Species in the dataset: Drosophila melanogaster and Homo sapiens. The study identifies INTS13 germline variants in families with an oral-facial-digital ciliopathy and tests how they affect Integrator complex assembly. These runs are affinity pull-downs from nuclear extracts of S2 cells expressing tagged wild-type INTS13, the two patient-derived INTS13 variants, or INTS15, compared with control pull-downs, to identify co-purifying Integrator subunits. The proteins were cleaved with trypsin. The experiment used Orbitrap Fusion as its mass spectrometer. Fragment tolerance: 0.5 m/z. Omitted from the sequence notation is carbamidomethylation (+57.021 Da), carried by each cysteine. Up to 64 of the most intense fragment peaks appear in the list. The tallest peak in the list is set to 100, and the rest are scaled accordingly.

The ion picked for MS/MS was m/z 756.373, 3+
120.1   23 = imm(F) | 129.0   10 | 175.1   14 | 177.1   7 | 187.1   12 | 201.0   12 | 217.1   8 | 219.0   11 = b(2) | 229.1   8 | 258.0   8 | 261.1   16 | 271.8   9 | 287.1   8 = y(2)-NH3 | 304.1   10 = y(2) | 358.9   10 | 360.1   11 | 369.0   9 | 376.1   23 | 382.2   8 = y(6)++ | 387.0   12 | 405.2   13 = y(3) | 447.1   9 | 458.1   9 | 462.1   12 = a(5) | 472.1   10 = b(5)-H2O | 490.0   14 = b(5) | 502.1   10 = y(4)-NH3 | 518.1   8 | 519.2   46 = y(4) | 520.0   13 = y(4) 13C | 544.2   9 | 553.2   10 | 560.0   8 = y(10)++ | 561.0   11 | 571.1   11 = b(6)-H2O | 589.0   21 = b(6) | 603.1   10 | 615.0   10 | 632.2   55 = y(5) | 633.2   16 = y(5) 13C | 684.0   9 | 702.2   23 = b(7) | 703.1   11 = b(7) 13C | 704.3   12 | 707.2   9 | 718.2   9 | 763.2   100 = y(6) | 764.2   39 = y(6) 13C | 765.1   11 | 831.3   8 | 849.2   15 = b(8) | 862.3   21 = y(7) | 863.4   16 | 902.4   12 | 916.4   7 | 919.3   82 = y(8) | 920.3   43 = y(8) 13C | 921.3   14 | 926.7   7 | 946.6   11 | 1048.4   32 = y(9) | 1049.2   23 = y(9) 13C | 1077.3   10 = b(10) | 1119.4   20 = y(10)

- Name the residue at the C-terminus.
  Arginine, written R.

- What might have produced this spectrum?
  MSDGVVLFIDAAEGVMLNTER
Confidence in the match: 0.99

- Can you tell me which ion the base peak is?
  The peak at m/z 763.2 comes from y(6), that is, the last 6 residues (MLNTER), charge 1+.